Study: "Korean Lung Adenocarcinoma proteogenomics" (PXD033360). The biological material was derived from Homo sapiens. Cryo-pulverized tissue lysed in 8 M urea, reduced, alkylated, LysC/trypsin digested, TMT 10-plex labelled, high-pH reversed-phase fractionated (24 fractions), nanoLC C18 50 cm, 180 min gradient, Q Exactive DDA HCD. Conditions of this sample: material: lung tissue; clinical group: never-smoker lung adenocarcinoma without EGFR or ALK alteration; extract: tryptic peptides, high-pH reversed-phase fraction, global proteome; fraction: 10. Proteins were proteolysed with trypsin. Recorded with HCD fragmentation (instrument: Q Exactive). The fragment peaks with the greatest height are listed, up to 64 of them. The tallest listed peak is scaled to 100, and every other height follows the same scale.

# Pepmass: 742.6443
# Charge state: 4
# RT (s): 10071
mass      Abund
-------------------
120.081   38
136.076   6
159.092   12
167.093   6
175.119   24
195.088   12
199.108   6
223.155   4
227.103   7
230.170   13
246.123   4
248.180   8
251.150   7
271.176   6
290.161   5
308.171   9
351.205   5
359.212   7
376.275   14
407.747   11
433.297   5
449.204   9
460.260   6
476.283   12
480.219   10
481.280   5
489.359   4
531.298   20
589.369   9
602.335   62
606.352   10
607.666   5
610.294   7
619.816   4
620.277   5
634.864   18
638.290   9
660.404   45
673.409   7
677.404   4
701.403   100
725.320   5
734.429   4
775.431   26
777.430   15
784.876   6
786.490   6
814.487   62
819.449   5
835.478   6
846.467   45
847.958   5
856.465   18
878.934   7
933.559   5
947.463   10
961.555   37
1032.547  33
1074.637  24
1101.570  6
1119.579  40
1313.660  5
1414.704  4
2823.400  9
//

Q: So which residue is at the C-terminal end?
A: R, arginine.

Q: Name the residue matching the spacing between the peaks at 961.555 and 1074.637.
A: Taking the difference yields 113.082, in agreement with leucine or isoleucine (L/I), residue mass 113.084.

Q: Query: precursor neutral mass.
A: The calculation (m/z − 1.00728) × 4 returns 2966.548 Da.

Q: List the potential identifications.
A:
1. (+229.16)-ETAAVIFLHGLGDTGHSWADALSTIR	0.99

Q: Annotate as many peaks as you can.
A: 120.081 is imm. F | 159.092 is imm. W | 167.093 is internal HG-CO | 175.119 is y1 | 195.088 is internal HG | 223.155 is internal LH-CO | 230.170 is tag ion | 251.150 is internal LH | 271.176 is y2-NH3 | 308.171 is internal LHG | 359.212 is b1 | 460.260 is b2 | 476.283 is y4 | 531.298 is b3 | 589.369 is y5 | 602.335 is b4 | 606.352 is b9²⁺ | 619.816 is y11-H2O²⁺ | 634.864 is b10²⁺ | 660.404 is y6 | 673.409 is a5 | 701.403 is b5 | 775.431 is y7 | 777.430 is b13²⁺ | 784.876 is y15-H2O²⁺ | 786.490 is a6 | 814.487 is b6 | 846.467 is y8 | 856.465 is b15²⁺ | 878.934 is y17²⁺ | 933.559 is a7 | 947.463 is y18²⁺ | 961.555 is b7 | 1032.547 is y9 | 1074.637 is b8 | 1101.570 is y10-H2O | 1119.579 is y10 | 1313.660 is y12 | 1414.704 is y13

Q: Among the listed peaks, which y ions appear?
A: y1, y4, y5, y6, y7, y8, y9, y10, y12, y13, y17 and y18.

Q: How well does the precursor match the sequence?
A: Expected m/z 742.6436; deviation +0.9 ppm.

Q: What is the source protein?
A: Acyl-protein thioesterase 2 (LYPLA2, O95372), residues 23 to 48.

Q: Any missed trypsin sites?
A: It has none.